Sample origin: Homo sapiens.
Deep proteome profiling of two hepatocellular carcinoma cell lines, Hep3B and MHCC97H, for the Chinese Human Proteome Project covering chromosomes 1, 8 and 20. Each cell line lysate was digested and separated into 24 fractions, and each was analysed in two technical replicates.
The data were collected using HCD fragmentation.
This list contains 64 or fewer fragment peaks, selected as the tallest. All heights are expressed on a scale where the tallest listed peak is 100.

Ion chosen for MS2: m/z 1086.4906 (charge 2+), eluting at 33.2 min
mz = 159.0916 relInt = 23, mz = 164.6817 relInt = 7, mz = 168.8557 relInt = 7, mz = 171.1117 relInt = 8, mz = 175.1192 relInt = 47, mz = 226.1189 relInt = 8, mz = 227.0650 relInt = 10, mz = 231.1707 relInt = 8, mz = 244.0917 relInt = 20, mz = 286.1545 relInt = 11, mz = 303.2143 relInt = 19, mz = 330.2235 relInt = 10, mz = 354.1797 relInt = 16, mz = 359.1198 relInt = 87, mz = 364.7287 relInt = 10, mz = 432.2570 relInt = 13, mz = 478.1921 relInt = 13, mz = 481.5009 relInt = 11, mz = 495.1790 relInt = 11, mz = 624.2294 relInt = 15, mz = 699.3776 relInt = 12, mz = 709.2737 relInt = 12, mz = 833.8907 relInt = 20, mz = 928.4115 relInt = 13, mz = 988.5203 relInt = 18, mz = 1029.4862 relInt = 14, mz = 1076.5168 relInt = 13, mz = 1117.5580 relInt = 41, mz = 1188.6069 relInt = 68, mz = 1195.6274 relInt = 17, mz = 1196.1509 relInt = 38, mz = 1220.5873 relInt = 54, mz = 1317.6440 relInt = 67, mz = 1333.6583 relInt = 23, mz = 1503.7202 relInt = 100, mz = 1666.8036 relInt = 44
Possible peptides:
  DQDFYWEAEWQELEKR (confident, 99%)
Theoretical neutral mass: 2170.9596 Da
Explained intensity: 63%
Cleavages seen: 11 of 15
Protein's organism: Homo sapiens
Precursor neutral mass: 2170.967 Da
Peak assignments:
mz = 159.0916 relInt = 23 id = imm(W), mz = 164.6817 relInt = 7 id = unassigned, mz = 168.8557 relInt = 7 id = unassigned, mz = 171.1117 relInt = 8 id = unassigned, mz = 175.1192 relInt = 47 id = y1, mz = 226.1189 relInt = 8 id = unassigned, mz = 227.0650 relInt = 10 id = b2-17, mz = 231.1707 relInt = 8 id = unassigned, mz = 244.0917 relInt = 20 id = b2, mz = 286.1545 relInt = 11 id = unassigned, mz = 303.2143 relInt = 19 id = y2, mz = 330.2235 relInt = 10 id = unassigned, mz = 354.1797 relInt = 16 id = unassigned, mz = 359.1198 relInt = 87 id = b3, mz = 364.7287 relInt = 10 id = unassigned, mz = 432.2570 relInt = 13 id = y3, mz = 478.1921 relInt = 13 id = unassigned, mz = 481.5009 relInt = 11 id = unassigned, mz = 495.1790 relInt = 11 id = unassigned, mz = 624.2294 relInt = 15 id = unassigned, mz = 699.3776 relInt = 12 id = unassigned, mz = 709.2737 relInt = 12 id = unassigned, mz = 833.8907 relInt = 20 id = y12^2, mz = 928.4115 relInt = 13 id = unassigned, mz = 988.5203 relInt = 18 id = y7, mz = 1029.4862 relInt = 14 id = unassigned, mz = 1076.5168 relInt = 13 id = unassigned, mz = 1117.5580 relInt = 41 id = y8, mz = 1188.6069 relInt = 68 id = y9, mz = 1195.6274 relInt = 17 id = unassigned, mz = 1196.1509 relInt = 38 id = unassigned, mz = 1220.5873 relInt = 54 id = unassigned, mz = 1317.6440 relInt = 67 id = y10, mz = 1333.6583 relInt = 23 id = unassigned, mz = 1503.7202 relInt = 100 id = y11, mz = 1666.8036 relInt = 44 id = y12